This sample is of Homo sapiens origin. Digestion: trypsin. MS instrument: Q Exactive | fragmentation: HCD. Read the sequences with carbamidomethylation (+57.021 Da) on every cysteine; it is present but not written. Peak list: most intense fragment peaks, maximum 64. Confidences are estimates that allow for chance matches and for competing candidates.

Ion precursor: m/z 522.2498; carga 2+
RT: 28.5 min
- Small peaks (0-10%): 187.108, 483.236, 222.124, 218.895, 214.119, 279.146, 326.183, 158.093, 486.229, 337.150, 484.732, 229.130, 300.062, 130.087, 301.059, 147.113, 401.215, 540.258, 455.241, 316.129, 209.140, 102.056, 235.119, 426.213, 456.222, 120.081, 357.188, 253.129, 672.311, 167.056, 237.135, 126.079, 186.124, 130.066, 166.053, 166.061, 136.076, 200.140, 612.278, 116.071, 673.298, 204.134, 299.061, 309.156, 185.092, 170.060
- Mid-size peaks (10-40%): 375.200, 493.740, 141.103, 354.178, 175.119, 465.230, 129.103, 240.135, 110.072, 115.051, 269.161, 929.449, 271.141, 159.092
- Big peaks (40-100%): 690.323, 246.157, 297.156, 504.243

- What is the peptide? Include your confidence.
  (pyro)-QK(gg)WEEAR
Posterior probability: 99%

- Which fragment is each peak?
    102.056 Imm-E
  158.093 y1-NH3
  159.092 Imm-W
  175.119 y1
  229.130 y2-NH3
  246.157 y2
  316.129 WE internal
  326.183 a2
  337.150 b2-NH3
  354.178 b2
  357.188 y3-H2O
  375.200 y3
  486.229 y4-H2O
  504.243 y4
  540.258 b3
  672.311 y5-H2O
  673.298 y5-NH3
  690.323 y5

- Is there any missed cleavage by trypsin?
  Missed cleavages: none.